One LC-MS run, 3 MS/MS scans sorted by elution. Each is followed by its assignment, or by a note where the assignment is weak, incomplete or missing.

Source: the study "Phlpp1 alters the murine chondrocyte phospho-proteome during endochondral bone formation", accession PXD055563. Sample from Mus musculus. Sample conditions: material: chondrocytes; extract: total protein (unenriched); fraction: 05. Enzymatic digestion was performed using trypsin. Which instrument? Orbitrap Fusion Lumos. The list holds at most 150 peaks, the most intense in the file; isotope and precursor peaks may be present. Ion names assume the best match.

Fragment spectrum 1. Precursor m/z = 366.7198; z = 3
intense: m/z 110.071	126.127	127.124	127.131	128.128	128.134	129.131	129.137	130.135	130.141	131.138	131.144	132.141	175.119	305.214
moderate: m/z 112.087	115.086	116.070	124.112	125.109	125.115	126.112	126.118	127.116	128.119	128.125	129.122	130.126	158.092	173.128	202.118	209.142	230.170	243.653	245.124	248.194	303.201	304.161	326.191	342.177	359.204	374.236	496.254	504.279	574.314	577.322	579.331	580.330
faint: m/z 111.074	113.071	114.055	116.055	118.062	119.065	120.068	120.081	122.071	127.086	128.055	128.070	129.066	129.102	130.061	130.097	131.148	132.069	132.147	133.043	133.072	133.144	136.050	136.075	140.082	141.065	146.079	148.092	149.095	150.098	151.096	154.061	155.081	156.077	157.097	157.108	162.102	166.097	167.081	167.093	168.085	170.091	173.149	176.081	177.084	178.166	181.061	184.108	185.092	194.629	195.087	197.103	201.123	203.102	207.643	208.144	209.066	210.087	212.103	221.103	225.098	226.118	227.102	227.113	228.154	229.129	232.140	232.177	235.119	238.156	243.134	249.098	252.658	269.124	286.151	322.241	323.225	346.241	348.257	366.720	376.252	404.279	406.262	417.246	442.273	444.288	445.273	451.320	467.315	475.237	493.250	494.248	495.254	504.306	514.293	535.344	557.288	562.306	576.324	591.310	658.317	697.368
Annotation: no assignments
Best candidate: unassigned

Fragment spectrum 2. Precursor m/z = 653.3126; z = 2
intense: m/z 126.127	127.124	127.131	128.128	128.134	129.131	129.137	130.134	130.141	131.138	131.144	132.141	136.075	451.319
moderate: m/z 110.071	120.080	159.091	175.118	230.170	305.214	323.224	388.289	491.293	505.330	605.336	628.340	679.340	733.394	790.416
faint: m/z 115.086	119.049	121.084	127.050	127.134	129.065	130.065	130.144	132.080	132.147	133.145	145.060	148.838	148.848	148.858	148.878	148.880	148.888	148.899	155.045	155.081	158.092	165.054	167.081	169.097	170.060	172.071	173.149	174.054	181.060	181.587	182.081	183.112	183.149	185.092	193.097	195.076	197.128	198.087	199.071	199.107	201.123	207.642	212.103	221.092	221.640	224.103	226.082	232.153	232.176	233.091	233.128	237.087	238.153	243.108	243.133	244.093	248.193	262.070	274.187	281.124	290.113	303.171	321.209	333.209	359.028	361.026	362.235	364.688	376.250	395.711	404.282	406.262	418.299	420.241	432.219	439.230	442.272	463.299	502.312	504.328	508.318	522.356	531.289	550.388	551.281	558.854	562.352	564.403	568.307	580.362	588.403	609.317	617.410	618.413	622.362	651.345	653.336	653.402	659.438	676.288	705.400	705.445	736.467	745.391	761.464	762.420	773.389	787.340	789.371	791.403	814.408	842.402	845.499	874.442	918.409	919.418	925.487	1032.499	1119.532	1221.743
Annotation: no assignments
Best candidate: no confident match

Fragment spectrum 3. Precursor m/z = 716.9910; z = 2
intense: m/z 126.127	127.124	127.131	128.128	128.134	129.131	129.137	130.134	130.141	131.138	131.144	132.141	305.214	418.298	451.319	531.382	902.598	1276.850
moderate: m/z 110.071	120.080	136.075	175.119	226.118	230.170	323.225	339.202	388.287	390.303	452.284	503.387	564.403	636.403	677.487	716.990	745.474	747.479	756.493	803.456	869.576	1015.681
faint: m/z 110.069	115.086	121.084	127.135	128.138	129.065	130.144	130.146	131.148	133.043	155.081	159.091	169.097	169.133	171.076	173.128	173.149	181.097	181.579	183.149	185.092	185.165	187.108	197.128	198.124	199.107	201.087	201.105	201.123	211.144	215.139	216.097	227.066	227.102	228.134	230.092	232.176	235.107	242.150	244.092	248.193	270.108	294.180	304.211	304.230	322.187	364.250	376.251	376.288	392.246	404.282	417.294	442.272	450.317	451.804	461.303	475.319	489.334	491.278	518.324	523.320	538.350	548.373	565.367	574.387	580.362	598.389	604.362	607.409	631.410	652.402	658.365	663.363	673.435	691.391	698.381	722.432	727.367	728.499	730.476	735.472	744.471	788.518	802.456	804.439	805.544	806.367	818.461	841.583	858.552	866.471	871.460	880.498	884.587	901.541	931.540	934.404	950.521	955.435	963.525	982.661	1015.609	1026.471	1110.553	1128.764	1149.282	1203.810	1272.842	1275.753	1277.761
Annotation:
tag reporter 126.127
tag reporter 127.124
tag reporter 127.131
tag reporter 127.135
tag reporter 128.128
tag reporter 128.134
tag reporter 128.138
tag reporter 129.131
tag reporter 129.137
tag reporter 130.134
tag reporter 130.141
tag reporter 130.144
tag reporter 130.146
tag reporter 131.138
tag reporter 131.144
tag reporter 131.148
tag reporter 132.141
int. LP-CO 183.149
int. PQ-CO 198.124
int. LP 211.144
int. PQ 226.118
int. QL 242.150
whole tag 305.214
int. LPQ 339.202
a(1) 390.303
b(1) 418.298
y(1) 451.319
y(5)^2 451.804
int. LPQL 452.284
a(2) 503.387
b(2) 531.382
y(2) 564.403
y(3) 677.487
prec^2 716.990
a(4) 728.499
b(4) 756.493
y(4)-NH3 788.518
y(4) 805.544
a(5) 841.583
b(5) 869.576
y(5) 902.598
b(6) 982.661
y(6) 1015.681
Best candidate: [TMTpro]-LLPQLLK[TMTpro] - 0.80 / [TMTpro]-ILPQLLK[TMTpro] - 0.05
The sequence fits with Ile and with Leu.
Likely interfering peptide: [TMTpro]-VGINDFC[Carbamidomethyl]PMGFGVK[TMTpro], charge 3, m/z 717.05; its peaks: b(2) 461.303, b(3) 574.387, y(3) 607.409, b(5) 803.456, b(6) 950.521, b(7) 1110.553